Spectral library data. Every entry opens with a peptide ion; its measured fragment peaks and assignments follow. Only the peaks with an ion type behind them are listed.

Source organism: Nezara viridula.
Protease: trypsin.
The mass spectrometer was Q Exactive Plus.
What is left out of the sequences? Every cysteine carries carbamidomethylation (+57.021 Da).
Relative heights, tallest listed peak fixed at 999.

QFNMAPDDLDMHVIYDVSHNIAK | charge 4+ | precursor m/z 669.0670
201.123	58	y2-NH3
213.087	153	internal-PD
218.095	165	internal-NM-CO
218.148	119	y2
246.091	260	internal-NM
248.139	261	a2
258.122	64	b2-H2O
259.108	185	b2-NH3
262.118	62	internal-FN
276.134	179	b2
317.127	80	internal-NMA
328.113	184	internal-PDD
368.176	70	internal-MHV
372.167	223	b3-H2O
373.149	999	b3-NH3
384.719	70	y7(2+)
390.176	145	b3
445.276	77	y4
503.206	220	b4-H2O
504.193	80	b4-NH3
509.596	66	y13(3+)
556.226	164	internal-PDDLD
574.244	263	b5-H2O
575.237	86	b5-NH3
582.333	59	y5
694.673	458	y18(3+)
698.371	139	y12(2+)
763.890	77	y13(2+)
768.431	151	y7
821.400	56	y14(2+)
877.949	87	y15(2+)
883.460	197	y8
935.462	234	y16(2+)
944.907	136	b16-NH3(2+)
992.967	140	y17(2+)
993.475	244	y17(2+) iso1
1041.503	312	y18(2+)
1046.522	446	y9
1159.611	442	y10
1258.666	69	y11
1259.680	71	y11 iso1
Estimated confidence: confident, 99%